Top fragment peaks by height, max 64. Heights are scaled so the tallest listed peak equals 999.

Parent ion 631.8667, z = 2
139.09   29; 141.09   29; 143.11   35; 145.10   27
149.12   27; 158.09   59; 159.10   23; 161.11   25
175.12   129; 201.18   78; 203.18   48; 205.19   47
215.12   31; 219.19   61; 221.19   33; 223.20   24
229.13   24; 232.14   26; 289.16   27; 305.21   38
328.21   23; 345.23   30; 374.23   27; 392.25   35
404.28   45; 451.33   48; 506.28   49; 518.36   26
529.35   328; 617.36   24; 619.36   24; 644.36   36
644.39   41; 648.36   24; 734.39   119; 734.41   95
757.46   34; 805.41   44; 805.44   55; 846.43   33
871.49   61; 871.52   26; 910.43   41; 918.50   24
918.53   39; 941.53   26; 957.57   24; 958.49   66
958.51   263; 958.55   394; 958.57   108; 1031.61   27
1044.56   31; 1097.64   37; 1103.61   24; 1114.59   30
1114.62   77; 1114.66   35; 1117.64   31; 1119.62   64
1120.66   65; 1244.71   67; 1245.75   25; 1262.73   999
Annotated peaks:
- 175.12: y1
- 232.14: y2
- 345.23: y3
- 529.35: y5
- 644.36: y6
- 757.46: y7
- 871.49: y8
- 392.25: b1
- 506.28: b2
- 619.36: b3
- 734.41: b4
- 805.44: b5
- 918.53: b6
- 1031.61: b7
- 158.09: y1-NH3
- 215.12: y2-NH3
- 1262.73: prec
- 305.21: cleaved tag
Suggested sequence: [iTRAQ8plex]-SNIDALLGR
Match confidence: 0.99
Mods: an iTRAQ 8-plex tag on the N-terminus; Elemental formula: C47[13C]7H95N16[15N]O17; Calculated monoisotopic mass: 1261.7297 Da; Explained intensity: 46%; Bonds covered: 8 of 8; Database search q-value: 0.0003; Species: Felis catus; Stretches of unproven order: none

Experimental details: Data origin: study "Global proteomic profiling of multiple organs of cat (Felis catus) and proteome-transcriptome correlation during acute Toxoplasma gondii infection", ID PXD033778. Taxonomy: Felis catus. The sample: time: 7 days post-infection. Peptides were produced with trypsin as the protease. The instrument used was TripleTOF 5600.